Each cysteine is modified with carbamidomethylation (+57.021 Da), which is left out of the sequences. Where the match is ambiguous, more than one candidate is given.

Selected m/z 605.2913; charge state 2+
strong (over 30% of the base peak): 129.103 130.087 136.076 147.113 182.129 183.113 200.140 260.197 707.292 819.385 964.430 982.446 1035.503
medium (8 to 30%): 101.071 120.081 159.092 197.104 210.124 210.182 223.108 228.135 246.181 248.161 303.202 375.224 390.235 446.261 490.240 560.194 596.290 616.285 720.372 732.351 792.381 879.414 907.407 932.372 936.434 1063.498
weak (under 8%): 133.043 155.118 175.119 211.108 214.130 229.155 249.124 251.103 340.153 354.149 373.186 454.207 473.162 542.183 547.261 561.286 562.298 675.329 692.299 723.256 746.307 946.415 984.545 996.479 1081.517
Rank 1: QVYSGNDADLK 99%
Formula: C51H80N14O20
Share of listed intensity explained: 62%
Bonds covered: 10 of 10
Residues whose order the peaks leave open: none
Fragment assignments: a1 = 101.071, y1-H2O = 129.103, y1-NH3 = 130.087, Y immonium = 136.076, y1 = 147.113, a2 = 200.140, b2-H2O = 210.124, b2-NH3 = 211.108, internal YS-CO = 223.108, b2 = 228.135, internal YS = 251.103, y2 = 260.197, b3-H2O = 373.186, y3 = 375.224, y4 = 446.261, y5 = 561.286, precursor-H2O 2+ = 596.290, y6 = 675.329, y7 = 732.351, b7-H2O = 746.307, y8 = 819.385, b9-H2O = 932.372, y9-H2O = 964.430, y9 = 982.446, y10-H2O = 1063.498, y10 = 1081.517

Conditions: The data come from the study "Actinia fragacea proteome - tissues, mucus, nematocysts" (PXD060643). The biological material was derived from Actinia fragacea. Sample conditions: extract: SDT buffer protein extract, trypsin digest. The digesting enzyme was trypsin. Acquisition: HCD on Q Exactive HF.